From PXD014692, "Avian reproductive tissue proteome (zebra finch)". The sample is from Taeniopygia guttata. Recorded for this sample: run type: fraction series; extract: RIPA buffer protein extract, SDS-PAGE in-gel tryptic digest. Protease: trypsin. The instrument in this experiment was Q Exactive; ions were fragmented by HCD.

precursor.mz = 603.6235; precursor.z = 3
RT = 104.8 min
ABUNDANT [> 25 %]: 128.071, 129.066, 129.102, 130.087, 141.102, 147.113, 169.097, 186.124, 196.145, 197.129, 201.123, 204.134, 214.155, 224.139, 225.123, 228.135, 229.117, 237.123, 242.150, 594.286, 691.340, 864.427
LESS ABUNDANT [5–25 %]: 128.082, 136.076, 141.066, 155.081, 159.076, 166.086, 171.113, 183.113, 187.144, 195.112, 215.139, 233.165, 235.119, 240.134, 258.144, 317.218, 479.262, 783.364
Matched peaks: 147.113 -> y1; 479.262 -> y4; 240.134 -> y4++; 594.286 -> y5; 691.340 -> y6; 169.097 -> b2; 129.102 -> y1-H2O; 130.087 -> y1-NH3; 783.364 -> b8-H2O; 141.102 -> a2
Assignment: PAPDFTATAVM(ox)PDGQFK
Probability correct: 90%
Molecular formula: C81H121N19O26S; Calculated monoisotopic mass: 1807.8451 Da; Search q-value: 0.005